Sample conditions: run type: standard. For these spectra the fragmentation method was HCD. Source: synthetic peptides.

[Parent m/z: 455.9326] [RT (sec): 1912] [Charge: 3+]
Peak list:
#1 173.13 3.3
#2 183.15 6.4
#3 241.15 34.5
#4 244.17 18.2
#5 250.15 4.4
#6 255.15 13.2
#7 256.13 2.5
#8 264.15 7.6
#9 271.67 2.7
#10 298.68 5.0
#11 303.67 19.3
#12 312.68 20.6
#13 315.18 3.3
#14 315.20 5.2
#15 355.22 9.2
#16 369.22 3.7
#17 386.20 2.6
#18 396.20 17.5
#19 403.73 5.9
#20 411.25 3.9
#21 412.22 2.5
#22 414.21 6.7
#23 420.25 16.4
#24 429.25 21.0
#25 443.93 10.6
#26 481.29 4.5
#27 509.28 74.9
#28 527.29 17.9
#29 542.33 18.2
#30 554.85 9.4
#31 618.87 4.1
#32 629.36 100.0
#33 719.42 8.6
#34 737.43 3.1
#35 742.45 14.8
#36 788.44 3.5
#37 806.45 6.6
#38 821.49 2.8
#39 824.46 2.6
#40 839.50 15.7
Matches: {"EQRIPLSLNAPK": "99%"}
PTMs: none | Elemental formula: C60H104N18O18 | Calculated mass: 1364.7776 Da | Precursor error: -1.2 ppm | Explained intensity: 84% | Backbone bonds with an ion: 10 of 11 | Measured neutral mass: 1364.776 Da | Stretches of unproven order: P11-K12
What each peak is: y2 = 244.17, b4-H2O 2+ = 255.15, b4 2+ = 264.15, y5 2+ = 271.67, b5-H2O 2+ = 303.67, b5 2+ = 312.68, y6 2+ = 315.18, y3 = 315.20, b6 2+ = 369.22, internal SLNA = 386.20, b3-H2O = 396.20, b7-H2O 2+ = 403.73, y8-H2O 2+ = 411.25, y4-NH3 = 412.22, b3 = 414.21, y8 2+ = 420.25, y4 = 429.25, b4-H2O = 509.28, b4 = 527.29, y5 = 542.33, y10 2+ = 554.85, y11 2+ = 618.87, y6 = 629.36, b6-H2O = 719.42, b6 = 737.43, y7 = 742.45, b7-H2O = 806.45, y8-H2O = 821.49, b7 = 824.46, y8 = 839.50